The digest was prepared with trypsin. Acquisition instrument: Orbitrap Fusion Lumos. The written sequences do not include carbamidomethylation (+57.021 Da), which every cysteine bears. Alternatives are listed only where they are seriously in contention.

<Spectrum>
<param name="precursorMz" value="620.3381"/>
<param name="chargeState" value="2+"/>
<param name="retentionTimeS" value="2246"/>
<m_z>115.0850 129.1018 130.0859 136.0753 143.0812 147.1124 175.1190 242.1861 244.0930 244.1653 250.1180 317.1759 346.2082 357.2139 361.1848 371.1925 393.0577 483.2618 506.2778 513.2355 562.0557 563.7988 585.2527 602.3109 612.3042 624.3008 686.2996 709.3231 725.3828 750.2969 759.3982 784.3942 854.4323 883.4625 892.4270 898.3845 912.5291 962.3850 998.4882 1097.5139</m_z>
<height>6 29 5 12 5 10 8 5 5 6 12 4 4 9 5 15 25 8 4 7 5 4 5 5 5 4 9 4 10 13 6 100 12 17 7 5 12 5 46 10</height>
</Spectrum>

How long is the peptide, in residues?
Residue count: 11.

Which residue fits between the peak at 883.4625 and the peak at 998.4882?
Taking the difference yields 115.0257, in agreement with aspartate (D), residue mass 115.0269.

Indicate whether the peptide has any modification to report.
No reportable modification.

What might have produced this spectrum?
IKDVPTAENPR - 99%

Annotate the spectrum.
175.12 → y1
242.19 → b2
244.09 → internal EN
357.21 → b3
563.80 → y10²⁺
784.39 → y7
883.46 → y8
998.49 → y9

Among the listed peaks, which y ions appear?
y1, y7, y8, y9 and y10.

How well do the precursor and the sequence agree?
The error is -0.2 ppm, given a calculated m/z of 620.3382.

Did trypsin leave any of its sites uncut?
Cleavage was missed after K2, for a total of 1.

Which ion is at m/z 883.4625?
Peak m/z 883.4625 -> y8: the last 8 residues (VPTAENPR), charge 1+.